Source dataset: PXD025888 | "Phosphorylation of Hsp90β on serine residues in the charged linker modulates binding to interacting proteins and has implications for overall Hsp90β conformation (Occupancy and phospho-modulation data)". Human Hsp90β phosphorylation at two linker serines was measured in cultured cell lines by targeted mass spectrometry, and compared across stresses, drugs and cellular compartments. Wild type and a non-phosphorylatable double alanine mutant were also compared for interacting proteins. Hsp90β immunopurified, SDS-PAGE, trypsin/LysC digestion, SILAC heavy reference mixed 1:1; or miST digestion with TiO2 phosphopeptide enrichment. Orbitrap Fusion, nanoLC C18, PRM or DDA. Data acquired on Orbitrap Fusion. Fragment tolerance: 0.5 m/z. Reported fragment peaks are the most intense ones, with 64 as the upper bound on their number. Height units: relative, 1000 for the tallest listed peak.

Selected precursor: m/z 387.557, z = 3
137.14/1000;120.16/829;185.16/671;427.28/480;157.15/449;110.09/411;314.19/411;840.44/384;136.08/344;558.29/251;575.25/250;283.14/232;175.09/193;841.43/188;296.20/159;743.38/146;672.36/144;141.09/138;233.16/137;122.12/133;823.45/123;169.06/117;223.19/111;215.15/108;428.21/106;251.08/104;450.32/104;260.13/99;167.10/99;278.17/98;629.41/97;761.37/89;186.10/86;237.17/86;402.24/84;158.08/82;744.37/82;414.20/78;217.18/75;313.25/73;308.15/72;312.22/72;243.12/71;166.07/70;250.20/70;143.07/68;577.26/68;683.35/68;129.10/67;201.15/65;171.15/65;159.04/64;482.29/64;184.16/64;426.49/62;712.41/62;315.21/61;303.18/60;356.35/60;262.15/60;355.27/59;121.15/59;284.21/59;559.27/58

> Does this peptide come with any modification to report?
Yes: a heavy SILAC label on K3 and a heavy SILAC label on R10.

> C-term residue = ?
R (arginine).

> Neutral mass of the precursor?
(m/z − 1.00728) × 3 = 1159.649 Da.

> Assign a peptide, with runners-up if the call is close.
ALK[+8.0142]PANMLER[+10.0083], secure

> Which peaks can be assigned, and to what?
mz,ion
314.19,y2
427.28,y3
558.29,y4
672.36,y5
743.38,y6
840.44,y7
296.20,y2-H2O
823.45,y7-NH3
303.18,b3-H2O
157.15,a2
167.10,b2-H2O or y1-H2O
185.16,y1 or b2
428.21,y3 iso1
559.27,y4 iso1
744.37,y6 iso1
841.43,y7 iso1

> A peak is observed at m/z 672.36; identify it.
m/z 672.36 is y5: the last 5 residues (NMLER), charge 1+.